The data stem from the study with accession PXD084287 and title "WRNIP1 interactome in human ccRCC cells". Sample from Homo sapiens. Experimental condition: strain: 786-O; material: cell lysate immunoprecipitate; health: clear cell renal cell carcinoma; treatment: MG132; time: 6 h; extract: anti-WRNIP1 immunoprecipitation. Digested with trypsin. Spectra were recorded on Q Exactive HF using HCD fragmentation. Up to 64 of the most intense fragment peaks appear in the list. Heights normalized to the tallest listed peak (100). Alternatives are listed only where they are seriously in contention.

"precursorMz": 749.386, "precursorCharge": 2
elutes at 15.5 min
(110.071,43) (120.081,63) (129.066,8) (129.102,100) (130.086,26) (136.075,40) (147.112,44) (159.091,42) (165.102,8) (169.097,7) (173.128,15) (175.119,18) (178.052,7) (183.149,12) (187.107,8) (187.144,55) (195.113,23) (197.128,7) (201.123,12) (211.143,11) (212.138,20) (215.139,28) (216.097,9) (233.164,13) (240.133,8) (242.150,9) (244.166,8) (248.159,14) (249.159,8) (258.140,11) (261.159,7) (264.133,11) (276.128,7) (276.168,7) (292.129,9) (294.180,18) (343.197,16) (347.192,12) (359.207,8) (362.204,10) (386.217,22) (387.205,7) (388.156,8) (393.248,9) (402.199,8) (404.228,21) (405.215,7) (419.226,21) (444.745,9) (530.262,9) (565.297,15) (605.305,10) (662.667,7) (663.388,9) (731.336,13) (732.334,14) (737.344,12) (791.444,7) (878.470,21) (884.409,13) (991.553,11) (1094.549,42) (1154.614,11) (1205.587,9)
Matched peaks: 120.081 is immonium F, 129.102 is y1-H2O, 130.086 is y1-NH3, 147.112 is y1, 276.168 is b2, 347.192 is y3, 386.217 is b3-H2O, 387.205 is b3-NH3, 404.228 is b3, 530.262 is int(PLFGD), 565.297 is y5, 737.344 is y7, 884.409 is y8, 1094.549 is y10, 1205.587 is b11-NH3
Plausible peptides:
1. KFQPLFGDFAAEK (90%)
Monoisotopic mass: 1496.7664 Da
Matched intensity: 37%
Neutral mass: 1496.757 Da